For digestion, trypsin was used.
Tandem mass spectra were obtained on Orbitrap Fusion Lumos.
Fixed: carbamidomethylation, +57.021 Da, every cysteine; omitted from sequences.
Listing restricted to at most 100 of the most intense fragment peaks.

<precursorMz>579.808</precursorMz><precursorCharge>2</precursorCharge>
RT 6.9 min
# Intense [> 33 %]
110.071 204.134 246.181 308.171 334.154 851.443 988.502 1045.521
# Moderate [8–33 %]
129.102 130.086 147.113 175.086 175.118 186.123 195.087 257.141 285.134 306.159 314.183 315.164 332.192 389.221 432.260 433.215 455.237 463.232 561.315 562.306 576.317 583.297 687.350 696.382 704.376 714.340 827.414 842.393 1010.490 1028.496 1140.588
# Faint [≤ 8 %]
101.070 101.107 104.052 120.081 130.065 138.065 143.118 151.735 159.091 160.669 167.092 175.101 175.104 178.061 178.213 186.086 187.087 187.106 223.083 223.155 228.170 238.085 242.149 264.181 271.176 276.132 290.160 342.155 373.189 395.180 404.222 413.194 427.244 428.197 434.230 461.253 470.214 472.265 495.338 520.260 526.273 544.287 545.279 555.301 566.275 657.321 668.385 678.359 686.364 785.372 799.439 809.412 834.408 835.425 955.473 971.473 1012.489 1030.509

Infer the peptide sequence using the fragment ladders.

A precursor at m/z 579.808 with charge 2+ means a neutral mass of 1157.601 Da.

y series, C-terminal residue first, counted from water plus a proton (19.018):
y1 147.113: +128.095 = K
y2 204.134: +57.021 = G
y3 332.192: +128.058 = Q
y4 463.232: +131.040 = M
y5 576.317: +113.085 = L/I
y6 704.376: +128.059 = Q
y7 851.443: +147.067 = F
y8 988.502: +137.059 = H
y9 1045.521: +57.019 = G
MH+ - last y ion: 113.09 = L/I

b-ion ladder, read starting at the N-terminus, from a single proton (1.007):
b(n) 308.171: +307.164 = an unread stretch
b(n) 455.237: +147.066 = F
b(n) 583.297: +128.060 = Q
b(n) 696.382: +113.085 = L/I
b(n) 827.414: +131.032 = M
b(n) 955.473: +128.059 = Q
(MH+ - H2O) less the final b ion: 185.13 = a gap that may be G + K (this step gives no order)

IGHFQLMQGK matches; calculated mass 1157.602 Da. The ladders do not distinguish L from I.

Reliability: very strong, 99%
Ions assigned: 101.07 = Q immonium | 101.11 = K immonium | 104.05 = M immonium | 110.07 = H immonium | 120.08 = F immonium | 129.10 = y1-H2O | 130.09 = y1-NH3 | 143.12 = a2 | 147.11 = y1 | 167.09 = GH-CO internal | 186.09 = QG internal | 186.12 = y2-H2O | 187.11 = y2-NH3 | 195.09 = GH internal | 204.13 = y2 | 242.15 = QL internal | 257.14 = HF-CO internal | 276.13 = FQ internal | 285.13 = HF internal | 290.16 = b3-H2O | 308.17 = b3 | 314.18 = y3-H2O | 315.16 = y3-NH3 | 332.19 = y3 | 342.16 = GHF internal | 373.19 = QLM internal | 389.22 = FQL internal | 413.19 = HFQ internal | 427.24 = a4 | 455.24 = b4 | 463.23 = y4 | 470.21 = GHFQ internal | 520.26 = FQLM internal | 526.27 = HFQL internal | 555.30 = a5 | 566.28 = b5-NH3 | 576.32 = y5 | 583.30 = b5 | 668.39 = a6 | 687.35 = y6-NH3 | 696.38 = b6 | 704.38 = y6 | 809.41 = b7-H2O | 827.41 = b7 | 834.41 = y7-NH3 | 851.44 = y7 | 955.47 = b8 | 971.47 = y8-NH3 | 988.50 = y8 | 1028.50 = y9-NH3 | 1045.52 = y9